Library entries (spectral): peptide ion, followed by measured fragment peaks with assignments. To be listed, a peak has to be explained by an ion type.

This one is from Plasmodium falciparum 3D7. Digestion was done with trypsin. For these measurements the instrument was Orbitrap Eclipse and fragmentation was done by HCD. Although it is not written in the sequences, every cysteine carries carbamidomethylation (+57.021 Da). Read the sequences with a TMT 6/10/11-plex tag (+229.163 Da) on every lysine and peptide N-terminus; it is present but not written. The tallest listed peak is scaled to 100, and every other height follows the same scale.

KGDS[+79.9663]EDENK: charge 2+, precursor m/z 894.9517
'230.170' '100' intact tag
'376.276' '15' y1
'490.319' '13' y2
'559.433' '9' a1
'587.428' '17' b1
'601.351' '9' y3-H2O
'619.362' '18' y3
'644.450' '5' b2
'734.389' '6' y4
'759.477' '26' b3
'828.498' '6' b4-H3PO4
'845.965' '55' prec-H3PO4²⁺
'863.431' '4' y5
'932.453' '10' y6-H3PO4
'1072.568' '16' b6-H3PO4
'1104.501' '10' y8-H3PO4
'1315.654' '4' b8-H3PO4
Estimated probability: 0.99

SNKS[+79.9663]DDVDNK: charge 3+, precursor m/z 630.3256
'230.170' '100' intact tag
'317.202' '8' b1
'376.276' '19' y1
'429.266' '7' b4-H3PO4²⁺
'486.779' '18' b5-H3PO4²⁺
'490.319' '42' y2
'544.293' '22' b6-H3PO4²⁺
'597.667' '32' prec-H3PO4³⁺
'605.345' '14' y3
'651.340' '10' b8-H3PO4²⁺
'651.842' '12' b8-H3PO4²⁺ M+1
'704.413' '19' y4
Estimated probability: 0.95

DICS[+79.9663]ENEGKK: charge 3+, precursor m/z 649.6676
'230.170' '69' intact tag
'345.197' '54' b1
'376.276' '20' y1
'395.782' '17' y3²⁺
'430.287' '14' a2
'458.282' '20' b2
'460.303' '6' y4²⁺
'517.325' '11' y5²⁺
'581.846' '7' y6²⁺
'590.318' '5' a3
'616.357' '7' y7-H3PO4²⁺
'617.009' '100' prec-H3PO4³⁺
'618.312' '10' b3
'687.334' '9' b4-H3PO4
'696.372' '8' y8-H3PO4²⁺
'752.914' '7' y9-H3PO4²⁺
'790.556' '6' y3
'816.377' '5' b5-H3PO4
Estimated probability: 0.99

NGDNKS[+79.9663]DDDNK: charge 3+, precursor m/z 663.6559
'230.170' '100' intact tag
'344.213' '14' b1
'376.276' '15' y1
'490.319' '45' y2
'516.261' '42' b3
'528.796' '7' b6-H3PO4²⁺
'586.309' '16' b7-H3PO4²⁺
'605.346' '21' y3
'630.304' '9' b4
'630.997' '100' prec-H3PO4³⁺
'643.822' '14' b8-H3PO4²⁺
'688.364' '15' y8-H3PO4²⁺
'701.335' '16' b9-H3PO4²⁺
'720.372' '18' y4
'774.388' '6' y10-H3PO4²⁺
'904.419' '10' y6-H3PO4
Estimated probability: 0.99